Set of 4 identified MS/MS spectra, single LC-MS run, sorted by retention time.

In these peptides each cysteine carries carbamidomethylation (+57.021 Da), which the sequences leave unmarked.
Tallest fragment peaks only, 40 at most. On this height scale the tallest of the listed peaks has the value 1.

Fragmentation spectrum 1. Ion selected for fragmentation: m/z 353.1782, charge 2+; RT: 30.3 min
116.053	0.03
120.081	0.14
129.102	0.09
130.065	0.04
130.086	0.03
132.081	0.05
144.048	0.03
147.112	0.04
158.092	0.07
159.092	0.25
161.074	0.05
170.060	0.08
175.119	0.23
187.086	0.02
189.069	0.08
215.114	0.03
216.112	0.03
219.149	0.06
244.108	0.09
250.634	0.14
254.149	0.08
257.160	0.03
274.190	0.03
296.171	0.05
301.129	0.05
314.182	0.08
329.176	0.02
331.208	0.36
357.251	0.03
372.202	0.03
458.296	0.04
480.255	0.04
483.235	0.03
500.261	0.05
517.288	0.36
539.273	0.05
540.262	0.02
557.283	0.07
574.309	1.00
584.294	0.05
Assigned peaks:
* 574.309 = y5
* 331.208 = y3
* 517.288 = y4
* 159.092 = imm. W
* 175.119 = y1
* 250.634 = y4-NH3++
* 244.108 = int. GW
* 314.182 = y3-NH3
* 189.069 = b2
* 158.092 = y1-NH3
* 557.283 = y5-NH3
* 161.074 = a2
* 301.129 = int. GWG
* 500.261 = y4-NH3
* 216.112 = int. GW-CO
* 257.160 = y2-NH3
* 274.190 = y2
Rank 1: MGWGVR (99%)

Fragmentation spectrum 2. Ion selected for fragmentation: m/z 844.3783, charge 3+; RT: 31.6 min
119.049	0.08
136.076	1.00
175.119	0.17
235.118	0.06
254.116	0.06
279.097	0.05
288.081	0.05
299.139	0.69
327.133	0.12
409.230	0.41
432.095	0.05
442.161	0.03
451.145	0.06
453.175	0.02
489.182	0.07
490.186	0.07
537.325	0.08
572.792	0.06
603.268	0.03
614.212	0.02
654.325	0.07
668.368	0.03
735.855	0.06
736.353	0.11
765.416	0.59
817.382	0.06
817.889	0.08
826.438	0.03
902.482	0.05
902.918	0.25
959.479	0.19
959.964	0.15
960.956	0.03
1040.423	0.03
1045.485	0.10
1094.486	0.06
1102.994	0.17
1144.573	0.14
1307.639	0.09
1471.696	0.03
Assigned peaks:
* 136.076 = imm. Y
* 299.139 = a2
* 765.416 = y6
* 409.230 = y3
* 902.918 = y15++
* 175.119 = y1
* 1102.994 = y19++
* 1144.573 = y10
* 327.133 = b2
* 736.353 = y12++ isotope
* 1045.485 = y18++
* 1307.639 = y11
* 537.325 = y4
* 817.889 = y13++ isotope
* 654.325 = y11++
* 235.118 = int. HP
* 572.792 = y10++
* 735.855 = y12++
* 1094.486 = y19-NH3++
* 817.382 = y13++
* 451.145 = int. YDGD
* 902.482 = y7
* 288.081 = int. DGD
* 279.097 = int. YD
* 442.161 = b3
* 668.368 = y5
* 614.212 = b5
Rank 1: YYDGDIGNYYYGQGHPMKPHR (99%)

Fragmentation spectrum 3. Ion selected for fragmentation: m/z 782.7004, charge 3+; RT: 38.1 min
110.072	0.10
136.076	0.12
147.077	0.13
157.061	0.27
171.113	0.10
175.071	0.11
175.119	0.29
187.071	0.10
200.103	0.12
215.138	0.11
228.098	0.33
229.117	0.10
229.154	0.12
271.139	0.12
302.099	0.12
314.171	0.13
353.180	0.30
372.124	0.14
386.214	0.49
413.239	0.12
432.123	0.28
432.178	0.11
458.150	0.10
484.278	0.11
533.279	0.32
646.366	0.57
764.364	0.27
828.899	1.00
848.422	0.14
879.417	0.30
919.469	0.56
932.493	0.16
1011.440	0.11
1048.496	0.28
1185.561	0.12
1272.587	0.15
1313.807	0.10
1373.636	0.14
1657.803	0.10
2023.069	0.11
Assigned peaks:
* 828.899 = y15++
* 646.366 = y5
* 919.469 = y8
* 386.214 = y3
* 228.098 = b3-H2O
* 533.279 = y4
* 879.417 = y16++
* 175.119 = y1
* 1048.496 = y9
* 157.061 = b2-H2O
* 1272.587 = y11
* 848.422 = y7
* 1373.636 = y12
* 147.077 = a2
* 302.099 = int. ADD
* 1185.561 = y10
* 215.138 = int. LT
* 175.071 = b2
* 458.150 = b5-H2O
* 187.071 = int. AD
* 110.072 = imm. H
* 229.117 = int. DL
Rank 1: SSADDLTPSVTSHEASDLFPNR (99%)

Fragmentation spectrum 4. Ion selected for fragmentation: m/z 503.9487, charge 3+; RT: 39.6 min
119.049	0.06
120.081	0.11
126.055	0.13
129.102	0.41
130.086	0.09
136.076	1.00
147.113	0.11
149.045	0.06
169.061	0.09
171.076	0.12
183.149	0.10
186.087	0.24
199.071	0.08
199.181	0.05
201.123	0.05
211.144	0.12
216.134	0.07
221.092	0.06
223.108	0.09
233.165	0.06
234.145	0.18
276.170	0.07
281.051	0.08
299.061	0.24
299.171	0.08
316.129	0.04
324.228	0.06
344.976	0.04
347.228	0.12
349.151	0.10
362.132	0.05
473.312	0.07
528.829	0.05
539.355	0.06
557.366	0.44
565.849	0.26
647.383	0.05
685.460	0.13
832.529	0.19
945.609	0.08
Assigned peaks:
* 136.076 = imm. Y
* 557.366 = y5
* 129.102 = y1-H2O
* 565.849 = y10++
* 186.087 = int. GQ
* 832.529 = y7
* 234.145 = y2
* 685.460 = y6
* 211.144 = int. PI
* 347.228 = y3
* 120.081 = imm. F
* 147.113 = y1
* 183.149 = int. PI-CO
* 349.151 = int. YGQ
* 130.086 = y1-NH3
* 945.609 = y8
* 299.171 = int. GQI
* 199.071 = b2-H2O
* 216.134 = y2-H2O
* 276.170 = int. FK
* 473.312 = y8++
* 324.228 = int. PII
* 221.092 = int. YG
* 539.355 = y5-H2O
* 528.829 = y9-NH3++
* 201.123 = int. IS
* 362.132 = b3-H2O
* 647.383 = y11++
Rank 1: ESYGQIFKPIISK (99%)

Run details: This one is from Homo sapiens. How were the ions fragmented? By HCD.